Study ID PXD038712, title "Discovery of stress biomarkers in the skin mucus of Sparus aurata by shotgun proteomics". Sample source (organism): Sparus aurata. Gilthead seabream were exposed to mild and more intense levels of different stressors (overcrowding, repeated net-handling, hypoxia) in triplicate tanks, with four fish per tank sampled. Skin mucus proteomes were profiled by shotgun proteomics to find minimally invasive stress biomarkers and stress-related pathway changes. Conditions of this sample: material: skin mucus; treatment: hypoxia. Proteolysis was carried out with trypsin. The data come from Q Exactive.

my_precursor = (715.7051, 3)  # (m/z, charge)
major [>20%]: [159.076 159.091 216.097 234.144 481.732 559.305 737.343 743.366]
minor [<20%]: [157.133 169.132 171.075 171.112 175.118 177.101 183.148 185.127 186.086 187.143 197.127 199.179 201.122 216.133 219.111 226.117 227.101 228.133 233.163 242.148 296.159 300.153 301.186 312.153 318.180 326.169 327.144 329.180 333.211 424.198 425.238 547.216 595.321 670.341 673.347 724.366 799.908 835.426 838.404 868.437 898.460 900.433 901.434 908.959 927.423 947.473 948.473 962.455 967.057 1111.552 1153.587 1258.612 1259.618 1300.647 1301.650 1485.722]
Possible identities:
  SAGLFALGQFSEHLQPEVSK (firm, 99%)
PTMs: none | Chemical formula: C97H149N25O30 | Intensity explained: 38% | Backbone bonds with an ion: 11 of 19 | Measured neutral mass: 2144.093 Da
Identified fragments: 159.076 -> b2, 216.097 -> b3, 216.133 -> y2-H2O, 234.144 -> y2, 242.148 -> int AGL, 301.186 -> a4, 318.180 -> int GLF, 326.169 -> int PEV, 329.180 -> b4, 333.211 -> y3, 559.305 -> y5, 670.341 -> y6-NH3, 743.366 -> y13^2+, 799.908 -> y14^2+, 835.426 -> y15^2+, 908.959 -> y16^2+, 947.473 -> b18-H2O^2+, 1153.587 -> y10, 1300.647 -> y11, 1301.650 -> y11 13C, 1485.722 -> y13